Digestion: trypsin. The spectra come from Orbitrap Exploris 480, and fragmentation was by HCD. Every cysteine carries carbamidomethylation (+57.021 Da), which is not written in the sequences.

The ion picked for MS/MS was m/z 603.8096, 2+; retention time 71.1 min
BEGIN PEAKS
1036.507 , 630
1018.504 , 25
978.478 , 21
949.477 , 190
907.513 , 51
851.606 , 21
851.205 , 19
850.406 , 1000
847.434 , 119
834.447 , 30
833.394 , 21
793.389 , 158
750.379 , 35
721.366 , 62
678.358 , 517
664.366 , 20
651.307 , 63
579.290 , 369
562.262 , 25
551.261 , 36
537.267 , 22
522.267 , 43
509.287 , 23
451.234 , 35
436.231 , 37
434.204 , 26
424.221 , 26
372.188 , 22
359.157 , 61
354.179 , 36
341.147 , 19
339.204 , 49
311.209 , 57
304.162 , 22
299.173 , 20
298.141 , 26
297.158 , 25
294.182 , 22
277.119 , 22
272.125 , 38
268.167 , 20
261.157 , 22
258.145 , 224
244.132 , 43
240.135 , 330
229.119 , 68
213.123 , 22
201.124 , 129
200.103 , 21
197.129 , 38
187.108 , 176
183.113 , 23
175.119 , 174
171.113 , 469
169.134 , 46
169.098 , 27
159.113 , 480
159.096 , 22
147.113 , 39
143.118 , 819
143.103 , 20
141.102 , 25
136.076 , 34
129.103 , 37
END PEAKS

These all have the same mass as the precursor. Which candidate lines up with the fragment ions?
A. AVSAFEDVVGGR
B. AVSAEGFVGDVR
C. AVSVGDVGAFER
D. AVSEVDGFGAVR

It is C, AVSVGDVGAFER.

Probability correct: 99%
Identified fragments: a2 at 143.12, internal-VS-CO at 159.11, internal-VS-H2O at 169.10, b2 at 171.11, y1 at 175.12, internal-VS at 187.11, b3-H2O at 240.14, internal-SVG at 244.13, b3 at 258.15, internal-VGD at 272.13, internal-FE at 277.12, y2 at 304.16, b4-H2O at 339.20, internal-SVGD at 359.16, y3-NH3 at 434.20, y3 at 451.23, y4 at 522.27, y5-NH3 at 562.26, y5 at 579.29, y6 at 678.36, y7 at 793.39, y8 at 850.41, y9 at 949.48, y10-H2O at 1018.50, y10 at 1036.51